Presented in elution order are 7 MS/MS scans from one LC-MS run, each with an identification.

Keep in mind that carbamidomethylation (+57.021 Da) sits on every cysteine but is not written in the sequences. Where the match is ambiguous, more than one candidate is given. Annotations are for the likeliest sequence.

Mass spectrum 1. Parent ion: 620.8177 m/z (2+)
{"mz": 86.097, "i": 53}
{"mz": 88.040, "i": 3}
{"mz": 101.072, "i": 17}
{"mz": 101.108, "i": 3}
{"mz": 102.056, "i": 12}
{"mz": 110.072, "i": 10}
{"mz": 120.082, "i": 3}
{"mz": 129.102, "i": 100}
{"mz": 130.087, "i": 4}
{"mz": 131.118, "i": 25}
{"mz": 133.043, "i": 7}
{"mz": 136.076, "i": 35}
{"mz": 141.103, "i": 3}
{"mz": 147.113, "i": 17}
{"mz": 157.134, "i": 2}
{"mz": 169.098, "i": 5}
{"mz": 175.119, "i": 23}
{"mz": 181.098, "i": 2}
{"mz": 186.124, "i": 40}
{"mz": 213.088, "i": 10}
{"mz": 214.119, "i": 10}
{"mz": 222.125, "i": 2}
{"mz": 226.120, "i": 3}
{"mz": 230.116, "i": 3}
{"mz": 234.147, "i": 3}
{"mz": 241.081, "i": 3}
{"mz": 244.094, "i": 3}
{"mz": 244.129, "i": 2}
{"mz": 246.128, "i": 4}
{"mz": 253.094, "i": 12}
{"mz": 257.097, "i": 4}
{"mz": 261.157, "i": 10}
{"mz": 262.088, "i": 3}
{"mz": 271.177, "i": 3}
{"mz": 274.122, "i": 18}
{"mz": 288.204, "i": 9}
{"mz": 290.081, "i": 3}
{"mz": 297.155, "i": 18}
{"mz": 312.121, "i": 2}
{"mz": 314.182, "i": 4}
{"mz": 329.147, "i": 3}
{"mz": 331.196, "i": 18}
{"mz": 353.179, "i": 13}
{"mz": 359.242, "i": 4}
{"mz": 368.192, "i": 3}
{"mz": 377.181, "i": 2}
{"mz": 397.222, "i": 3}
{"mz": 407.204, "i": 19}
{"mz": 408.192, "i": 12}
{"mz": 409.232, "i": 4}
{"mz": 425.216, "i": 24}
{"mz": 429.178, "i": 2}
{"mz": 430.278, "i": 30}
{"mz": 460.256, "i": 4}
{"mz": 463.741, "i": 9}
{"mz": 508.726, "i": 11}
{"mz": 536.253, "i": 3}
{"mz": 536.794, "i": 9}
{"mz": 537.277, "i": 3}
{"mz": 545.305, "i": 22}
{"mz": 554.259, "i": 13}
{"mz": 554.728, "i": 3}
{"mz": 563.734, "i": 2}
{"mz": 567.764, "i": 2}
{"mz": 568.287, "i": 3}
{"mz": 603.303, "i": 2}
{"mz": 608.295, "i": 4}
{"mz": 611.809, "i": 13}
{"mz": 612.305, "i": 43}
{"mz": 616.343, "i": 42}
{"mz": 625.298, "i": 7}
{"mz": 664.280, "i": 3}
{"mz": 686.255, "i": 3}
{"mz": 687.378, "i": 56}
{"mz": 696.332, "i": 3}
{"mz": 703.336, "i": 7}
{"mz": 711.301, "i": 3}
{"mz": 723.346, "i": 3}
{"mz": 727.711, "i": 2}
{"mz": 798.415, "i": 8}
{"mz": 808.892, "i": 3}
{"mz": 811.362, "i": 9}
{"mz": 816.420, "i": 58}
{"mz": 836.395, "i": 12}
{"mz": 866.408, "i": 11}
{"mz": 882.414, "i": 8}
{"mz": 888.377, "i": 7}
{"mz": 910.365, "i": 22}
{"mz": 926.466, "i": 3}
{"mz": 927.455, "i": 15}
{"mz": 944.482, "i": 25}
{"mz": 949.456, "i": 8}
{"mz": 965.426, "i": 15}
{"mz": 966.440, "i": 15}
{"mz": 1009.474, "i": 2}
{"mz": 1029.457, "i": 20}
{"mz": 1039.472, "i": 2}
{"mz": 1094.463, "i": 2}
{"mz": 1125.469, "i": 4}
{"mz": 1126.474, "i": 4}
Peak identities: imm(L/I) = 86.097, imm(D) = 88.040, imm(Q) = 101.072, imm(K) = 101.108, imm(E) = 102.056, y1 = 175.119, GK internal = 186.124, y2-NH3 = 271.177, y2 = 288.204, b3 = 297.155, GKQ internal = 314.182, QEA internal = 329.147, y3 = 359.242, a4 = 397.222, b4-H2O = 407.204, b4-NH3 = 408.192, b4 = 425.216, y4 = 430.278, y9-H2O++ = 463.741, b5-H2O = 536.253, y10++ = 536.794, y5 = 545.305, b5 = 554.259, p-H2O++ = 611.809, p-NH3++ = 612.305, y6 = 616.343, b6 = 625.298, y7 = 687.378, b7 = 696.332, y8-H2O = 798.415, b8 = 811.362, y8 = 816.420, y9-H2O = 926.466, y9-NH3 = 927.455, y9 = 944.482
Top candidate: [Gln->pyro-Glu]-QGKQEAADAALR
Confidence in the match: 99%

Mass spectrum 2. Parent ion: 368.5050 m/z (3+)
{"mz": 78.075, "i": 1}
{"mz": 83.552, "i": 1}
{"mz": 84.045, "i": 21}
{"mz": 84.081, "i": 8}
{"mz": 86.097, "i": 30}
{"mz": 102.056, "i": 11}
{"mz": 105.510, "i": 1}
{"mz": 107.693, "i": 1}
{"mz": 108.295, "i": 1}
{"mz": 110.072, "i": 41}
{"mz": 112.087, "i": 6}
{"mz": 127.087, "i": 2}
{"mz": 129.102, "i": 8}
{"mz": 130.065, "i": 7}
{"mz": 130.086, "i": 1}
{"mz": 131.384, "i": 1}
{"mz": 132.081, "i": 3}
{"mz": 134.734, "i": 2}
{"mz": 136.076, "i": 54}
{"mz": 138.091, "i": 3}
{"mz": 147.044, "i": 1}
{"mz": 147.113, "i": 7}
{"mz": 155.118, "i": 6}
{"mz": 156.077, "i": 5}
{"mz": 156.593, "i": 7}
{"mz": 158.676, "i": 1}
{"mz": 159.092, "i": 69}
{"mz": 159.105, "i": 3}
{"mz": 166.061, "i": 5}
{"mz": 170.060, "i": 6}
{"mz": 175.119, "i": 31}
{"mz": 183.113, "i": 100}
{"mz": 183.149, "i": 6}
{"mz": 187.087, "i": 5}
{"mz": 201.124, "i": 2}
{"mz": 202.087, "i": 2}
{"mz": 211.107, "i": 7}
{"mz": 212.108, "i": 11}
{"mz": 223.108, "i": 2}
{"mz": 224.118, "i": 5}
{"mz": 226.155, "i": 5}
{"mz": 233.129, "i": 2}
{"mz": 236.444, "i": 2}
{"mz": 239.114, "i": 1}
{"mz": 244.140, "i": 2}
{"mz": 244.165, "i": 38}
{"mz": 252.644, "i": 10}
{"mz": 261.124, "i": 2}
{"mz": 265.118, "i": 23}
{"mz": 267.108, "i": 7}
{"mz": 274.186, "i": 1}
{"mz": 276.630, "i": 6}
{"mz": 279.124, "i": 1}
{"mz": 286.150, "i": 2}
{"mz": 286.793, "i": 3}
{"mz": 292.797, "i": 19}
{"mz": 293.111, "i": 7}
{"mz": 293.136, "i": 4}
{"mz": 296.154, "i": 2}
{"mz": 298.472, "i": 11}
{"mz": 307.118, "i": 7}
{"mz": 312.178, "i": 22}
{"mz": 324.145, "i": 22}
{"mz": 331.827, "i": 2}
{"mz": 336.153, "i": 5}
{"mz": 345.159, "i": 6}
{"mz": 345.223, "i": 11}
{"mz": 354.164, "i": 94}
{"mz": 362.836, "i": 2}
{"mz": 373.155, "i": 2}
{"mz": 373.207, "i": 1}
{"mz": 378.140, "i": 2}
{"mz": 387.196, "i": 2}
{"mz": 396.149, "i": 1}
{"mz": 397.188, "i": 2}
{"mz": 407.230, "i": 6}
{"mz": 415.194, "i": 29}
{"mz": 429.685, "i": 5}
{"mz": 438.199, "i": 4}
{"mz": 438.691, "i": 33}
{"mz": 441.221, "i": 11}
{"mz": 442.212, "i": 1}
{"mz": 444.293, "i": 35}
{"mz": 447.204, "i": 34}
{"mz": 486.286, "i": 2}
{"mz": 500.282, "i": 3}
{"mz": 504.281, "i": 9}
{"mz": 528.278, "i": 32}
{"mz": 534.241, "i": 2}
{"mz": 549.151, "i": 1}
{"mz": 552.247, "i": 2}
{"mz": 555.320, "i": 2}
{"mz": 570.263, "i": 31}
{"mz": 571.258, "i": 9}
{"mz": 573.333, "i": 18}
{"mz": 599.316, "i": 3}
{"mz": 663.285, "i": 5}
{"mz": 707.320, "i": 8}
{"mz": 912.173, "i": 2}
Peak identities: a1 = 84.045, imm(E) = 102.056, imm(H) = 110.072, imm(R-NH3) = 112.087, y2++ = 156.593, imm(W) = 159.092, y1 = 175.119, a2 = 183.113, b2 = 211.107, y3-H2O++ = 212.108, y5+++ = 236.444, HE-CO internal = 239.114, HE internal = 267.108, y4-H2O++ = 276.630, y6+++ = 298.472, y2 = 312.178, WH internal = 324.145, y5-H2O++ = 345.159, y5++ = 354.164, HEE-H2O internal = 378.140, HEE internal = 396.149, b3 = 397.188, y6-H2O++ = 438.199, y6-NH3++ = 438.691, y3 = 441.221, y6++ = 447.204, b4 = 534.241, y4-H2O = 552.247, y4 = 570.263, b5 = 663.285, y5 = 707.320
Top candidate: [Gln->pyro-Glu]-QVWHEEHR
Confidence in the match: 98%

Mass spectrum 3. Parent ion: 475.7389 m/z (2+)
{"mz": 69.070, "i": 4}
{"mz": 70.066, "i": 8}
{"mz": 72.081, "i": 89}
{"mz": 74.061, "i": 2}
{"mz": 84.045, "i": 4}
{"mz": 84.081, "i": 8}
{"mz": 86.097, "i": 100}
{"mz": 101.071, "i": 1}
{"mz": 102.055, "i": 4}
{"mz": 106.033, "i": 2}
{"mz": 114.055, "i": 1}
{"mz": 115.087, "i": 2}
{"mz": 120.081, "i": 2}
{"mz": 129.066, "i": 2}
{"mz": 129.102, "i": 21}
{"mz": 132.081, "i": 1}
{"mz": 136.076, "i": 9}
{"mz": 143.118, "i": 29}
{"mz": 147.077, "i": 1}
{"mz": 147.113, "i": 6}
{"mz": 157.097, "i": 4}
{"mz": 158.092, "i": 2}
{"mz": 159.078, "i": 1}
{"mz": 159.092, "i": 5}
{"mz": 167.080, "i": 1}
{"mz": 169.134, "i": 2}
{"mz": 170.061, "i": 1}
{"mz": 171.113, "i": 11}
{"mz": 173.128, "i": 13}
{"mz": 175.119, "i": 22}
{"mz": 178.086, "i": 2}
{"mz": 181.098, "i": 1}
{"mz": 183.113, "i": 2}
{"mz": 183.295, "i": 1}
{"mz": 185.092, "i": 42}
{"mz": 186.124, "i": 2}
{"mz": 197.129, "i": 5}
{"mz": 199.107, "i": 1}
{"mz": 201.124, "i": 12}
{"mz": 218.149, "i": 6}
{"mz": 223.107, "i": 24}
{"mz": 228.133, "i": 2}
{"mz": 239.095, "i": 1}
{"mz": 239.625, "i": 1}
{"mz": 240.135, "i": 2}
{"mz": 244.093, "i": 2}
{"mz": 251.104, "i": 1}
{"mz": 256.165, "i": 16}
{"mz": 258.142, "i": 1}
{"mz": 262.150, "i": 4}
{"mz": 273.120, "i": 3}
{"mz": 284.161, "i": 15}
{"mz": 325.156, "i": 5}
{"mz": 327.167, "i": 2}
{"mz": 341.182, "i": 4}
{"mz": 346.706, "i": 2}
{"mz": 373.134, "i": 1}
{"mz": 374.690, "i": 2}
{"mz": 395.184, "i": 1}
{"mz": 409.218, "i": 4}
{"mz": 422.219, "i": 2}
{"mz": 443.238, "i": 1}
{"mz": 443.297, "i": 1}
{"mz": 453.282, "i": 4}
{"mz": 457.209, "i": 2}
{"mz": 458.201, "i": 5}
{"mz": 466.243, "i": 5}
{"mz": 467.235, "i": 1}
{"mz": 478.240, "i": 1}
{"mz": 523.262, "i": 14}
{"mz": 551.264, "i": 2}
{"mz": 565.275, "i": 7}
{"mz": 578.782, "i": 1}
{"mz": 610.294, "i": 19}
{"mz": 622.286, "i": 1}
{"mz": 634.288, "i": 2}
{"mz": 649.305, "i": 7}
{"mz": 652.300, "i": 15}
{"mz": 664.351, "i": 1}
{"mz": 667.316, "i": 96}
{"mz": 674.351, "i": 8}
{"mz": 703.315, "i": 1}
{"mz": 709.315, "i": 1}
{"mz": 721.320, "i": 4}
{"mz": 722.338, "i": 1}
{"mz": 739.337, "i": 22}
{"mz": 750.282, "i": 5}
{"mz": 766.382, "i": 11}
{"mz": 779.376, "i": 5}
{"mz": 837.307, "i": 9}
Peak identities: imm(V) = 72.081, b1 = 114.055, imm(Y) = 136.076, AV-CO internal = 143.118, a2 = 157.097, y1-NH3 = 158.092, b2-H2O = 167.080, AV internal = 171.113, y1 = 175.119, b2 = 185.092, AVG internal = 228.133, a3 = 256.165, b3 = 284.161, y7-H2O++ = 325.156, b4 = 341.182, y8-H2O++ = 374.690, y3 = 409.218, y4 = 466.243, y5 = 523.262, y6 = 610.294, y7-H2O = 649.305, y7 = 667.316, y8 = 766.382
Top candidate: [Acetyl]-AAVGSGGYAR
Confidence in the match: 99%

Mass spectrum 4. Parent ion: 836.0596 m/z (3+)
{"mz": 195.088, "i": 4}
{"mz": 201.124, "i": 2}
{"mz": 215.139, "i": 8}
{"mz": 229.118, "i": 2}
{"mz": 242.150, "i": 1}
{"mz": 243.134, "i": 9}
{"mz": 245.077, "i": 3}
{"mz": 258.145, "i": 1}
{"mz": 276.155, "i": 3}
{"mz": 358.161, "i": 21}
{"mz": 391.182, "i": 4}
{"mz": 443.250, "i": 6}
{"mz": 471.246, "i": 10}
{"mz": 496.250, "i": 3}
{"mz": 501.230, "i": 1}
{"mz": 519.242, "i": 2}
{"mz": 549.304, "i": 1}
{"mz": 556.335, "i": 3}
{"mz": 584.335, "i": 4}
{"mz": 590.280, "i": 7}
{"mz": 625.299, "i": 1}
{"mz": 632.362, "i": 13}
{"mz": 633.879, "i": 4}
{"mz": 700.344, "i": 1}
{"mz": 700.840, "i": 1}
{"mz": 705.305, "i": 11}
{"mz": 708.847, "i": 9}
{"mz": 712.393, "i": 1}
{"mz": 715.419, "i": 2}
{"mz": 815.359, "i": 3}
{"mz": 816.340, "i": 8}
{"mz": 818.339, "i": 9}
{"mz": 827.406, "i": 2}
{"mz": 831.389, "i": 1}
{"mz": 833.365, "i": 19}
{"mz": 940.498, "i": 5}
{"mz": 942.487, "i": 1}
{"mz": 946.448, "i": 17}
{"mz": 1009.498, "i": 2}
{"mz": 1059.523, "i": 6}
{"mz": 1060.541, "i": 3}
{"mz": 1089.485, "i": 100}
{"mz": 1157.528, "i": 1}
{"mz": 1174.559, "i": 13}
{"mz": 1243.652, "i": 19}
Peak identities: y2-H2O = 258.145, y2 = 276.155, LED internal = 358.161, y3 = 391.182, LEDL internal = 471.246, y4-H2O = 501.230, y4 = 519.242, y5 = 590.280, y6 = 705.305, y12++ = 708.847, b7 = 833.365, y8 = 946.448, y9 = 1059.523, y10-NH3 = 1157.528, y10 = 1174.559
Top candidate: [Carbamyl]-CDRSATVTRLEDLLQDAQDEK
Confidence in the match: 90%

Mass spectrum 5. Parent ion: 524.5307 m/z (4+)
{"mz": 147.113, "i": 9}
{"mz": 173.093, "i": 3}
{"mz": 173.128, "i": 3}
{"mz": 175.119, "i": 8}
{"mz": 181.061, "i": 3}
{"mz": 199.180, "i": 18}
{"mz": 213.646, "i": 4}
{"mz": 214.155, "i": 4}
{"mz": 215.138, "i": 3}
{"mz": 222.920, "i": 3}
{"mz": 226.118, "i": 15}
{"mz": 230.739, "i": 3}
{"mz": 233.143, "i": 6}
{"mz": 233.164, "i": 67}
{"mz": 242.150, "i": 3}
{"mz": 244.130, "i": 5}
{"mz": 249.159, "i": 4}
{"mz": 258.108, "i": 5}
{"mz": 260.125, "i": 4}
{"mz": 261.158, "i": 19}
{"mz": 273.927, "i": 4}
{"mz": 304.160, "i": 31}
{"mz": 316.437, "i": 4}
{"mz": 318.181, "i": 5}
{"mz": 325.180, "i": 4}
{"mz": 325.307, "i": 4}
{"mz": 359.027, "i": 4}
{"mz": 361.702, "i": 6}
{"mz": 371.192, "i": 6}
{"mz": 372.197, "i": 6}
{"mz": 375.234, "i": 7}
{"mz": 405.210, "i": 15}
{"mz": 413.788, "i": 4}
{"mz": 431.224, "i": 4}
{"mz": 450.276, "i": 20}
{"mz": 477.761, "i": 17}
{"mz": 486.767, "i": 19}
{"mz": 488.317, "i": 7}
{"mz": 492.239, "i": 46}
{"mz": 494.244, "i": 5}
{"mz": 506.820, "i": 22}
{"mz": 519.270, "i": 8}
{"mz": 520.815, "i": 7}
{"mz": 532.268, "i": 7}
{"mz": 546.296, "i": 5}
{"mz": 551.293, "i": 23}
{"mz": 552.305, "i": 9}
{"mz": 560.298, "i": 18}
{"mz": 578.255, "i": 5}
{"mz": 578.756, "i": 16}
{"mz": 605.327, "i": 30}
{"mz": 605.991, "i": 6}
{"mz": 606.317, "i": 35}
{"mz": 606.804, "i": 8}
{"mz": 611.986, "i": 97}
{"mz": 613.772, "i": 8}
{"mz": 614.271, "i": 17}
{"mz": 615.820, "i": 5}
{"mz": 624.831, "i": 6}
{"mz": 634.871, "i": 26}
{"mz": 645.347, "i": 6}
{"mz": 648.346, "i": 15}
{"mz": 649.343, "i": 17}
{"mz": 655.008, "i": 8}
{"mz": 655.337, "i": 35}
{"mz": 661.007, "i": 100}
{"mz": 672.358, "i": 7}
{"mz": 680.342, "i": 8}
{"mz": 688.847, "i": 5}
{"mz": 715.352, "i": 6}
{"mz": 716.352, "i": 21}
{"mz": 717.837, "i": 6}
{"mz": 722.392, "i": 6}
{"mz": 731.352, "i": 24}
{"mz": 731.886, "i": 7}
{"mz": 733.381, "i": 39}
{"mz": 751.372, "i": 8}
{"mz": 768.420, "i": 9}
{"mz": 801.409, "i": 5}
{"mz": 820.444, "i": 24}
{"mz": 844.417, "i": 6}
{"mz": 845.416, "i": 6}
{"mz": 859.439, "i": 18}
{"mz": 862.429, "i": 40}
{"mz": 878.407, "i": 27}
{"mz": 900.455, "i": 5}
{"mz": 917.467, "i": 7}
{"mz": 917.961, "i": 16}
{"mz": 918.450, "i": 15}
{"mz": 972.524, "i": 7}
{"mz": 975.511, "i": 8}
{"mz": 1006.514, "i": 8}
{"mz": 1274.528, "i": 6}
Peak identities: y1 = 147.113, QL-CO internal = 214.155, a2 = 233.164, QL internal = 242.150, y2-NH3 = 244.130, EQ internal = 258.108, b2 = 261.158, y3 = 318.181, LEQ internal = 371.192, SQR internal = 372.197, y4 = 405.210, y5 = 492.239, FSQR internal = 519.270, b9-H2O++ = 551.293, y10++ = 552.305, b9++ = 560.298, y6 = 605.327, b16+++ = 611.986, y17+++ = 661.007, b11-H2O++ = 672.358, y7-NH3 = 716.352, y13++ = 731.886, y7 = 733.381, y14-NH3++ = 801.409, y8-H2O = 844.417, y8-NH3 = 845.416, b7-NH3 = 859.439, y8 = 862.429, b16++ = 917.467, b16++ isotope = 917.961, y9 = 975.511
Top candidate: IFSQRPFDKLEQLSSGNK isolated at M+1
Confidence in the match: 90%

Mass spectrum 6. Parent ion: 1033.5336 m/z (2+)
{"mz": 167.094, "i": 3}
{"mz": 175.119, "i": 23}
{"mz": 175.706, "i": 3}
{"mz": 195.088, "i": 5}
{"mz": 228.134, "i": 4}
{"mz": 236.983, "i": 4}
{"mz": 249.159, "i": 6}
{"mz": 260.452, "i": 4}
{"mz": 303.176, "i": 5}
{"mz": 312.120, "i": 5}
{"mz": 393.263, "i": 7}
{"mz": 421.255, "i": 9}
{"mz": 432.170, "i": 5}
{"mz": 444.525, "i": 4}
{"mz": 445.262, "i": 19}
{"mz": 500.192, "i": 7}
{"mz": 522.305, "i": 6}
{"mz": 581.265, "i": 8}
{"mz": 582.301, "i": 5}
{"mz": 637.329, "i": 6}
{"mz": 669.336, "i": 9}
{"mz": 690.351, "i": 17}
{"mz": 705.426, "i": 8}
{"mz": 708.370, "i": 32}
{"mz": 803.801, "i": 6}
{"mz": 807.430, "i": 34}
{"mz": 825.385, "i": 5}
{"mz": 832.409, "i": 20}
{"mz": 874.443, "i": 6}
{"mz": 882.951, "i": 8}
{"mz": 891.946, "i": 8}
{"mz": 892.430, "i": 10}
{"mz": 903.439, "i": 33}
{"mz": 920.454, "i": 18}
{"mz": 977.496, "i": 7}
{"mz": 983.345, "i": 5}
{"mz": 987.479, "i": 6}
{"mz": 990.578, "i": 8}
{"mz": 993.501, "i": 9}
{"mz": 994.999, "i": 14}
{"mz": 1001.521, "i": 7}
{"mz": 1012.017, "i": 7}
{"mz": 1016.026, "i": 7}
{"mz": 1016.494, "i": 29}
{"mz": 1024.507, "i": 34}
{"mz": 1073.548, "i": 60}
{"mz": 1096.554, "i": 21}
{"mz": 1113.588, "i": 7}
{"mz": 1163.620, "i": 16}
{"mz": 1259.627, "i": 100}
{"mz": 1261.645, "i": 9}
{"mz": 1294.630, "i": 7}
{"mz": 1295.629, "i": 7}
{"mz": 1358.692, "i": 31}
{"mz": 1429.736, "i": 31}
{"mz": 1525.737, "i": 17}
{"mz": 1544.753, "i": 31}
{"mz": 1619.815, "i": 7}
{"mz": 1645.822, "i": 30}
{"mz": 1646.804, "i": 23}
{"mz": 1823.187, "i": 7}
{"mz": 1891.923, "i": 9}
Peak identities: GH-CO internal = 167.094, y1 = 175.119, GH internal = 195.088, y2 = 303.176, a4 = 393.263, b4 = 421.255, b5 = 522.305, y5 = 582.301, b6 = 637.329, y6 = 669.336, b7-H2O = 690.351, b7 = 708.370, b8 = 807.430, y7 = 832.409, y16++ = 891.946, y8 = 903.439, y17++ = 920.454, b9 = 993.501, p-H2O++ = 1024.507, y10 = 1073.548, b11 = 1163.620, y11 = 1259.627, y12 = 1358.692, y13 = 1429.736, y14 = 1544.753, y15 = 1645.822, b18 = 1891.923
Top candidate: LLGHTDAVWGLAYSAAHQR
Confidence in the match: 99%

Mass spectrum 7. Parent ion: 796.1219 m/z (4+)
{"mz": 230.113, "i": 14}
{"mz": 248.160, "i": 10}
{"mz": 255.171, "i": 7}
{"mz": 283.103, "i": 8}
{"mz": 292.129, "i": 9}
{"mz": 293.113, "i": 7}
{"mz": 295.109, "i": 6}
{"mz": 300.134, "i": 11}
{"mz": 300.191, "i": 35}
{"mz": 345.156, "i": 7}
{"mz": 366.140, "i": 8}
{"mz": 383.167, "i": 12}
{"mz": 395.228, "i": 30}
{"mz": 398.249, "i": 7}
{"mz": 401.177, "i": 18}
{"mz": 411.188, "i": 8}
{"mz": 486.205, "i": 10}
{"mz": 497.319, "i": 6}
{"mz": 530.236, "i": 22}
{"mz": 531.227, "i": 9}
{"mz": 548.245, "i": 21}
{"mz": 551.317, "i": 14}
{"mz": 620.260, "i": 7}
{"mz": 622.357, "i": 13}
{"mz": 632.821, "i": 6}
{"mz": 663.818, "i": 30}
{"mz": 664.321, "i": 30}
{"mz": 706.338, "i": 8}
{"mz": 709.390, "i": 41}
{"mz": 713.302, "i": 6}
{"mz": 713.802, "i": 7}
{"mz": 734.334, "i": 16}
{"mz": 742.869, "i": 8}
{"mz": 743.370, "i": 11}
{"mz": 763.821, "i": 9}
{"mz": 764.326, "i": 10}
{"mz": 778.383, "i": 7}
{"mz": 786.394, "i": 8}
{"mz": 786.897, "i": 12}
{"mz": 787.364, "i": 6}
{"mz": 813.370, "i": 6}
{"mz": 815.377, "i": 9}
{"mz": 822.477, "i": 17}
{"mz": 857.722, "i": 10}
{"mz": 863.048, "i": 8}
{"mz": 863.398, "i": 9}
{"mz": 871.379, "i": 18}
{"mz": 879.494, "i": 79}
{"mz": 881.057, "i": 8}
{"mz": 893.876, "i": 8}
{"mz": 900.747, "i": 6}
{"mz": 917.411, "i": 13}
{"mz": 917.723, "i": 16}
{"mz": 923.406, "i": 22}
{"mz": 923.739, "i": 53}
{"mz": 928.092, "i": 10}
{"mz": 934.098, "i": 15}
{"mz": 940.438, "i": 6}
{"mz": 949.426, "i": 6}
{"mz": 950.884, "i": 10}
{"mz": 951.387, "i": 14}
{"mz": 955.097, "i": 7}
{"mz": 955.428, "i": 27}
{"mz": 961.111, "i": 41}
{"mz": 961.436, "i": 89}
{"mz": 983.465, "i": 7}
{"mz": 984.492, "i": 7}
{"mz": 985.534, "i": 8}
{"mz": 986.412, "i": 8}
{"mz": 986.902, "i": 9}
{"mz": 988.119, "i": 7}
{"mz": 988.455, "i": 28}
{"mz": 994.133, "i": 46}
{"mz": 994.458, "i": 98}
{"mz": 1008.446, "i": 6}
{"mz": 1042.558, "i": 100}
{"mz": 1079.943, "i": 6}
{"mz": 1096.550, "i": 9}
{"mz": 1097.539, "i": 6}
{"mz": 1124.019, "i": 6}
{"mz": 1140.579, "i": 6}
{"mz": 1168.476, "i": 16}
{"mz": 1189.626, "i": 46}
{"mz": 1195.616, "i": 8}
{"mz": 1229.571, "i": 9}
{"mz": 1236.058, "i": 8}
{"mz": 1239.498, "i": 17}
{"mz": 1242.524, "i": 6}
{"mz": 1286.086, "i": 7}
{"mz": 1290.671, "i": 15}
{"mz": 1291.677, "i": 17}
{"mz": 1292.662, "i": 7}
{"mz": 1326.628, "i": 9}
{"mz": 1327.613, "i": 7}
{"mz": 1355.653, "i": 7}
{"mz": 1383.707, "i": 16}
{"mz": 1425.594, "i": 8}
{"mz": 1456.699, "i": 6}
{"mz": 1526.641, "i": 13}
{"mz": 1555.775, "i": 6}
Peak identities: y2-H2O = 292.129, y2-NH3 = 293.113, b3 = 300.191, LQR internal = 398.249, y3 = 411.188, VLQR internal = 497.319, y4-H2O = 530.236, y4-NH3 = 531.227, y4 = 548.245, y9++ = 620.260, y10++ = 713.302, y10++ isotope = 713.802, y5 = 734.334, y11++ = 763.821, y11++ isotope = 764.326, b13++ = 778.383, y12++ = 813.370, y6 = 871.379, y21+++ = 923.406, y21+++ isotope = 923.739, y14++ = 950.884, y14++ isotope = 951.387, y22+++ = 961.111, y15++ = 986.412, y23+++ = 994.133, y7 = 1008.446, y8 = 1168.476, y9 = 1239.498, y19++ = 1242.524, y10 = 1425.594, y11 = 1526.641, b13 = 1555.775
Top candidate: SLVLQRPQTWADCVTWACHHWHTQY isolated at M+1
Confidence in the match: 90%

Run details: The analysed material came from Homo sapiens. Fragmentation method: HCD.